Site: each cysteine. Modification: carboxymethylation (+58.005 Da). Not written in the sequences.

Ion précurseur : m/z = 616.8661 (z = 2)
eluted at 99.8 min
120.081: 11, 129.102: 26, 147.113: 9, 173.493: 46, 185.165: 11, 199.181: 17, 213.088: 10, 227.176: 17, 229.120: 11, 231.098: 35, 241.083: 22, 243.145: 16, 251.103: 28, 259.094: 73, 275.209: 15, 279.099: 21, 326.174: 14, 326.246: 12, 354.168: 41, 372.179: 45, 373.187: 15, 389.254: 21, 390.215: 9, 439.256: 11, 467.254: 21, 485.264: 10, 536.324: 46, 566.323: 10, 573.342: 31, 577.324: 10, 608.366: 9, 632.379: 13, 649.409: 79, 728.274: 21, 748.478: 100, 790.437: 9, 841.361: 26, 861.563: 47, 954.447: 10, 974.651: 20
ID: EELLVIFNKK (confidence 0.99)
Mods: none
Precursor error: +0.0 ppm
Cleavages seen: 8 of 9
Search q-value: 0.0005
Organism: Homo sapiens
Neutral mass: 1231.718 Da
Stretches of unproven order: none
Assignments: y1 = 147.113, y2 = 275.209, y3 = 389.254, y4 = 536.324, y5 = 649.409, y6 = 748.478, y7 = 861.563, y8 = 974.651, b2 = 259.094, b3 = 372.179, b4 = 485.264, y1-H2O = 129.102, y5-NH3 = 632.379, b2-H2O = 241.083, b3-H2O = 354.168, b4-H2O = 467.254, b5-H2O = 566.323, a2 = 231.098, int. LL-CO = 199.181, int. LL = 227.176, int. NK = 243.145, int. LLV = 326.246, int. FNK = 390.215, imm(F) = 120.081

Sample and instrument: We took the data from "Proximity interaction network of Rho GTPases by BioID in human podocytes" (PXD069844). Sample species: Homo sapiens. BioID proximity labelling in immortalized human podocytes with BirA-tagged RhoA, Rac1 and Cdc42 baits. Baits cover wild-type, nucleotide-free and constitutively active forms to map interactors of each nucleotide state. Conditions of this sample: material: immortalized podocytes, streptavidin pulldown; treatment: BioID bait Rac1; genotype: wild type. Enzymatic digestion was performed using trypsin. Mass spectrometer: Orbitrap Fusion.